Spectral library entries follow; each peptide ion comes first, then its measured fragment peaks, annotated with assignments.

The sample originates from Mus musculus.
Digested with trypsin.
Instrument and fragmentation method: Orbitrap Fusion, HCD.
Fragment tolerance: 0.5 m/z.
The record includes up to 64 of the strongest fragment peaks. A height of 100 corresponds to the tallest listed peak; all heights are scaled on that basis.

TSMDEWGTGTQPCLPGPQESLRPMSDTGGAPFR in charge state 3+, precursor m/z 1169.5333
129.1	3	?
136.1	2	?
159.1	6	imm W
175.1	5	y1
217.1	2	?
272.2	5	?
288.2	2	?
376.1	2	?
419.2	2	y3
427.2	2	?
435.3	4	b4
485.4	2	?
546.2	5	b5-H2O
564.2	6	b5
621.2	2	?
628.3	8	?
629.3	3	?
630.3	2	?
631.3	3	?
646.6	3	?
705.4	8	y7
706.5	5	?
722.4	5	?
726.2	4	?
732.3	5	b6-H2O
791.5	4	?
807.5	4	?
811.2	4	?
854.7	4	?
870.2	20	?
871.2	4	?
890.4	4	?
904.7	5	?
908.4	5	b8
923.6	6	y17^2
976.6	5	?
982.1	9	y28^3
991.8	4	?
1000.8	70	y19^2
1001.7	24	?
1048.5	6	?
1057.3	12	y20^2
1058.3	6	?
1066.6	5	b10
1157.3	100	y22^2
1158.2	42	?
1161.3	11	?
1197.5	11	?
1212.8	13	?
1221.3	17	y23^2
1222.3	8	?
1234.9	7	?
1271.7	11	y24^2
1272.7	7	?
1300.4	27	y25^2 or b24^2
1301.3	10	?
1351.0	12	y26^2
1370.9	6	?
1379.5	24	y27^2
1380.3	14	?
1401.3	4	?
1402.3	5	?
1454.7	2	?
1496.8	3	?
Confidence in the match: very strong

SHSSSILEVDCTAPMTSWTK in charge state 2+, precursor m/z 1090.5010
129.1	30	y1-H2O
130.0	14	?
175.2	16	?
185.2	26	?
213.1	18	?
225.1	100	b2
226.0	17	?
248.2	13	y2
312.1	47	b3
340.1	16	?
381.1	38	b4-H2O
399.2	19	b4
434.2	15	y3
468.1	33	b5-H2O
486.2	22	b5
521.3	26	y4
563.2	19	y10^2
568.0	19	?
581.3	63	b6-H2O
582.2	27	b6-H2O 13C
599.3	45	b6
617.4	20	?
622.3	30	y5
686.4	15	?
694.4	15	b7-H2O
712.4	45	b7
787.5	18	?
792.2	15	?
804.9	16	?
832.4	16	y7-H2O
841.4	55	b8
842.4	22	b8 13C
850.4	87	y7
851.4	40	y7 13C
915.1	70	?
915.9	23	?
921.5	24	y8
922.6	26	b9-H2O
940.5	28	b9
941.4	21	b9 13C
1034.7	28	?
1072.8	23	?
1081.8	57	parent-H2O^2
1082.6	26	?
1120.2	20	?
1125.6	31	y10
1126.6	17	y10 13C
1159.6	22	?
1165.1	19	?
1185.5	36	?
1240.6	54	y11
1241.5	34	y11 13C
1278.8	21	?
1279.8	21	?
1281.7	33	?
1282.7	27	?
1312.4	14	?
1313.5	16	?
1330.6	19	b13
1331.6	15	b13 13C
1339.7	36	y12
1340.6	29	y12 13C
1468.7	19	y13
1469.8	14	y13 13C
Confidence in the match: very strong

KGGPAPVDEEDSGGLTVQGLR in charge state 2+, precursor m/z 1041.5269
129.2	17	?
169.2	7	b2-NH3
175.1	22	y1
212.1	11	?
229.1	7	?
255.2	6	?
269.1	8	?
283.1	13	?
328.2	7	y3-NH3
345.2	8	y3
380.2	7	?
383.3	10	a5
411.3	27	b5
412.2	7	b5 13C
473.3	9	y4
572.4	7	y5
579.4	6	a7
580.4	12	?
607.4	12	b7
615.3	8	?
616.2	9	?
671.5	7	?
673.4	9	y6
674.5	6	?
722.5	21	b8
723.5	17	?
779.7	8	?
786.5	9	y7
794.3	8	?
798.5	13	?
836.4	17	y16^2
837.1	16	?
851.4	9	b9
858.9	14	?
879.7	16	?
895.8	10	?
949.7	23	?
977.6	73	y20^2
978.6	23	?
987.6	39	y10
992.8	100	?
993.6	33	?
1032.8	59	parent-H2O^2
1033.7	36	?
1035.9	42	?
1095.5	19	b11
1101.7	8	?
1102.6	11	y11
1103.5	13	?
1117.6	10	?
1142.5	10	?
1190.8	13	?
1227.7	6	?
1231.7	16	y12
1232.8	9	y12 13C
1299.6	7	?
1301.7	8	?
1309.7	7	?
1320.7	8	?
1360.7	20	y13
1361.7	14	y13 13C
1366.7	8	?
1475.8	6	y14
1672.8	7	?
Confidence in the match: very strong